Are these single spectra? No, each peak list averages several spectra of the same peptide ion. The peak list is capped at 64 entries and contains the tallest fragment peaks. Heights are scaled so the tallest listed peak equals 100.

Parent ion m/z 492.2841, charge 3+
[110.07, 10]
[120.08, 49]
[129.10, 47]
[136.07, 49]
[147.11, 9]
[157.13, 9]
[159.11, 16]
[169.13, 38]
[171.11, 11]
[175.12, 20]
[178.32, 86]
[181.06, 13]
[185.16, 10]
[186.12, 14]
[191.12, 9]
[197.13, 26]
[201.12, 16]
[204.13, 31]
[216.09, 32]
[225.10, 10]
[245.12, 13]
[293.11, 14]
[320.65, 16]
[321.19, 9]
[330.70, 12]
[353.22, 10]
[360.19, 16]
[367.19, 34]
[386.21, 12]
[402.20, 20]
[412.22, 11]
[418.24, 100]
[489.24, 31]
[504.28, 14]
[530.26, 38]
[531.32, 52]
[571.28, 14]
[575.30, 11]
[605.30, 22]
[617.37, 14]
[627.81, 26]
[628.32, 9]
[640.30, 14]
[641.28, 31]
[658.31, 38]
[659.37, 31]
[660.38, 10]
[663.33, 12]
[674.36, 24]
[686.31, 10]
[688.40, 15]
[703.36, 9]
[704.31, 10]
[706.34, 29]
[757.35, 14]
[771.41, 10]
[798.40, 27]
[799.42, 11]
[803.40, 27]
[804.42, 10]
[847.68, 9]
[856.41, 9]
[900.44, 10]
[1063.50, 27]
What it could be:
1) LDKFIAQQLGVSR (99%)
Formula: C66H111N19O19
Theoretical neutral mass: 1473.8304 Da
Bonds covered: 7 of 12
Species: Escherichia coli
Order taken from the database: L1-F4, G10-S12
Explained peaks: y4 418.24, y5 531.32, F immonium 120.08, y6 659.37, y1 175.12, a2 201.12, b6 688.40, b4 504.28, b5 617.37, y2-NH3 245.12, b7-NH3 799.42, y6 iso1 660.38, y6-H2O^2 321.19

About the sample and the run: The sample was taken from Escherichia coli. Peptides were fragmented with HCD.